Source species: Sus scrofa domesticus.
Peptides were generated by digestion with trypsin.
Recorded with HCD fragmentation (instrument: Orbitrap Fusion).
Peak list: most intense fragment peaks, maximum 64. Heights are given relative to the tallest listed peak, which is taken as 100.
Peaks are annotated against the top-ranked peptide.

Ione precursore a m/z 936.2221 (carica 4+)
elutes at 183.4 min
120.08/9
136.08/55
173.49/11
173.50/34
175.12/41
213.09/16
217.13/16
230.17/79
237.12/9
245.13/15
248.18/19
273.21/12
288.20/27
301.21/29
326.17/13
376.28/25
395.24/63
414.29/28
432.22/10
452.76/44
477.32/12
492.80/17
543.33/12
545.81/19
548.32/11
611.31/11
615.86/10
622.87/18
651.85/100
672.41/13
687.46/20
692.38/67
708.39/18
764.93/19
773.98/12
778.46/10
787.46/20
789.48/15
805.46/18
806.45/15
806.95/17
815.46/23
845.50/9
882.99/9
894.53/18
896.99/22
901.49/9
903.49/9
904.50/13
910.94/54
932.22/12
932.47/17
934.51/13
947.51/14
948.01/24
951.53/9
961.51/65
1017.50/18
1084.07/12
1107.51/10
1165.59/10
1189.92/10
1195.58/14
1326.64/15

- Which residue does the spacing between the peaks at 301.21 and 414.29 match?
  The separation is 113.08, consistent with leucine or isoleucine (L/I) at residue mass 113.08.

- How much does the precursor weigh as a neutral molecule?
  3740.859 Da. Working: subtract the proton mass 1.00728 from the m/z, then multiply by 4.

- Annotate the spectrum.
  y1 at 175.12 | y3 at 432.22 | y4 at 789.48 | y4^2+ at 395.24 | y5 at 904.50 | y5^2+ at 452.76 | y9 at 1326.64 | y13^2+ at 910.94 | y16^2+ at 1107.51 | y23^3+ at 1017.50 | b1 at 301.21 | b2 at 414.29 | b4 at 692.38 | b5 at 805.46 | b6 at 934.51 | b7^2+ at 545.81 | b9^2+ at 651.85 | b10^2+ at 708.39 | b11^2+ at 764.93 | b12^2+ at 815.46 | b13^2+ at 896.99 | b14^2+ at 961.51 | b26^3+ at 1189.92 | b5-H2O at 787.46 | b12-H2O^2+ at 806.45 | a1 at 273.21 | int. PD at 213.09 | int. PF-CO at 217.13 | int. PF at 245.13 | int. PDL at 326.17 | F immonium at 120.08 | Y immonium at 136.08 | whole tag at 230.17 | b12-H2O^2+ iso1 at 806.95

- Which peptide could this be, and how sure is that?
  (tmt)-AIYDIERPDLITYEPFYSSGYDDK(tmt)QER
Match confidence: confident, 99%

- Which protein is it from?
  Actin binding LIM protein 1 (ABLIM1, A0A8D0P1G8), residues 410 to 436; the same sequence is also encoded elsewhere (other genes: 33).

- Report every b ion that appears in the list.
  b1, b2, b4, b5, b6, b7, b9, b10, b11, b12, b13, b14 and b26.

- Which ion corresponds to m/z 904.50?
  m/z: 904.50 | Ion: y5 | Description: the last 5 residues (DKQER), charge 1+

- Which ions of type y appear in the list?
  y1, y3, y4, y5, y9, y13, y16 and y23.